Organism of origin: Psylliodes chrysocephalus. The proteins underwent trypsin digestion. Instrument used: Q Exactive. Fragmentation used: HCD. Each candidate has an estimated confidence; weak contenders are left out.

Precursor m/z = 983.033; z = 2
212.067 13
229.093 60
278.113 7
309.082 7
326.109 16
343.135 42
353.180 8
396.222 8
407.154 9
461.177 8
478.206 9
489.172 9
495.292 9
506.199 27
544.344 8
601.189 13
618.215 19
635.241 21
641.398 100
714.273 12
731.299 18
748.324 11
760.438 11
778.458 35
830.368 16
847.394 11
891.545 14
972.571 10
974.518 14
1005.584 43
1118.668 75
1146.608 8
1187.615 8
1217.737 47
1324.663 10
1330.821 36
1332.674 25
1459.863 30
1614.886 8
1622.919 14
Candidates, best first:
  NNNYELVLNIHPGQIVK (confident)
Cleavages seen: 11 of 16; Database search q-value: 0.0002; Protein: Inter-alpha-trypsin inhibitor heavy chain H4-like (PSYICH_LOCUS14615, A0A9P0D959)
Peak annotations:
- b2-NH3, 212.07
- b2, 229.09
- int(NY), 278.11
- b3-NH3, 326.11
- b3, 343.14
- int(PGQI), 396.22
- int(NYE), 407.15
- a4, 478.21
- b4-NH3, 489.17
- int(PGQIV), 495.29
- b4, 506.20
- y5, 544.34
- b5-NH3, 618.22
- b5, 635.24
- y6, 641.40
- b6-NH3, 731.30
- b6, 748.32
- y7, 778.46
- b7-NH3, 830.37
- b7, 847.39
- y8, 891.55
- parent-NH3++, 974.52
- y9, 1005.58
- y10, 1118.67
- b10, 1187.62
- y11, 1217.74
- b11, 1324.66
- y12, 1330.82
- y13, 1459.86
- y14, 1622.92